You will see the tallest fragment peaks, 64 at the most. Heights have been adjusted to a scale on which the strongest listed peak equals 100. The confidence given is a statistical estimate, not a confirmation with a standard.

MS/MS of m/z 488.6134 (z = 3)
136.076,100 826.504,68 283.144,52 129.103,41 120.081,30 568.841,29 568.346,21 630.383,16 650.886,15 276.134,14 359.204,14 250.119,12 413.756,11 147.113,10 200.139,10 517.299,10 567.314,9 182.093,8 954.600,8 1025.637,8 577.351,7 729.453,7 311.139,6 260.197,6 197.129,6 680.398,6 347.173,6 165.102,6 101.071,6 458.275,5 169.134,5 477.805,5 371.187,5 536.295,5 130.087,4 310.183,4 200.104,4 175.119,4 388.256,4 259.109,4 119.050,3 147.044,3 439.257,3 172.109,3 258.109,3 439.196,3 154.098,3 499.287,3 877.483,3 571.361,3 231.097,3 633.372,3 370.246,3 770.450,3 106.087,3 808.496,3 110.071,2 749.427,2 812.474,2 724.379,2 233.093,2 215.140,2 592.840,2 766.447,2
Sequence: YFQAKPVIEQIK
Confidence in the match: 99%
Theoretical neutral mass: 1462.8184 Da
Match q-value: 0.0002
Species: Vibrio cholerae
Order not shown by the fragments: none
Fragment annotation: {"imm Q": 101.071, "imm F": 120.081, "y1-H2O+": 129.103, "y1-NH3+": 130.087, "imm Y": 136.076, "y1+": 147.113, "internal-PV-CO": 169.134, "internal-QA-CO": 172.109, "internal-PV": 197.129, "internal-QA": 200.104, "internal-AK": 200.139, "internal-EQ": 258.109, "y2+": 260.197, "internal-FQ": 276.134, "a2+": 283.144, "b2+": 311.139, "internal-FQA": 347.173, "y3-H2O+": 370.246, "y3+": 388.256, "y7++": 413.756, "b3+": 439.196, "internal-PVIE": 439.257, "y8++": 477.805, "y4-H2O+": 499.287, "y4+": 517.299, "internal-PVIEQ": 567.314, "y10-H2O++": 568.346, "y10-NH3++": 568.841, "y10++": 577.351, "y5+": 630.383, "y11++": 650.886, "internal-PVIEQI": 680.398, "y6+": 729.453, "y7-H2O+": 808.496, "y7+": 826.504, "y8+": 954.600, "y9+": 1025.637}

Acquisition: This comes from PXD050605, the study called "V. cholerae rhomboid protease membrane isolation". The analysed material came from Vibrio cholerae O1 biovar El Tor str. N16961. Sample conditions: strain: N16961; material: membrane fraction; fraction: gel band 10. The protease here was trypsin. MS instrument: Orbitrap Fusion Lumos.